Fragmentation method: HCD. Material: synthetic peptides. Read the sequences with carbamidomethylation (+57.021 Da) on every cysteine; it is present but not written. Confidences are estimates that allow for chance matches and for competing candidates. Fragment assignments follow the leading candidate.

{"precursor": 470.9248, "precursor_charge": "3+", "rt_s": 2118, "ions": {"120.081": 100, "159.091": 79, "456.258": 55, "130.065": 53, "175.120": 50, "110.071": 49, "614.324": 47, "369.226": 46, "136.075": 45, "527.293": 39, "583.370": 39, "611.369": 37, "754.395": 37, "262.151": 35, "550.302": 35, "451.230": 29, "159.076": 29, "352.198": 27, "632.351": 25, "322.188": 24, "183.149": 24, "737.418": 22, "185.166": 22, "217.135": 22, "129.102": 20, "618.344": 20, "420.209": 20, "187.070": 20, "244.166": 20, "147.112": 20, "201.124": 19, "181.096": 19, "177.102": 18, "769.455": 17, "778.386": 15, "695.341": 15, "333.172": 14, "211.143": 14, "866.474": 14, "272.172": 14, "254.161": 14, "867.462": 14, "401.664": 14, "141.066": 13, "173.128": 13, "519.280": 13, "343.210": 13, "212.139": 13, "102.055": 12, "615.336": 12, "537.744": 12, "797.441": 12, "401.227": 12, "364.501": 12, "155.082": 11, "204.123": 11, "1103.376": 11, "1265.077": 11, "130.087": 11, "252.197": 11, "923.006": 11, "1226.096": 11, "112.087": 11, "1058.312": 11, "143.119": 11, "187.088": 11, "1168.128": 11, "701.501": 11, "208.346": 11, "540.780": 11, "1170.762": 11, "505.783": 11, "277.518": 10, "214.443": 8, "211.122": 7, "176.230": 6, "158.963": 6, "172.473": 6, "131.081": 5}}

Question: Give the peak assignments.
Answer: 175.120 -> y1 +R; 272.172 -> y2 +P; 369.226 -> y3 +P; 456.258 -> y4 +S; 527.293 -> y5 +A; 614.324 -> y6 +S; 505.783 -> y9²⁺ +PIW; 632.351 -> y11²⁺ +PR; 401.227 -> b3 +FPR; 611.369 -> b5 +PI; 797.441 -> b6 +W; 254.161 -> y2-H2O; 352.198 -> y3-NH3; 866.474 -> b7-H2O; 867.462 -> b7-NH3; 217.135 -> a2; 583.370 -> a5; 769.455 -> a6; 112.087 -> R-NH3 immonium; 120.081 -> F immonium; 159.091 -> W immonium

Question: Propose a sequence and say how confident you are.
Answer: FPRPIWSASPPR
ID confidence: 0.99
Alternatives: none in contention

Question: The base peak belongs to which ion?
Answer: Peak m/z 120.081 -> F immonium: the immonium ion of phenylalanine.

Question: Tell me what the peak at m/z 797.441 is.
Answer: Ion b6 is the peak at m/z 797.441: the first 6 residues (FPRPIW), charge 1+.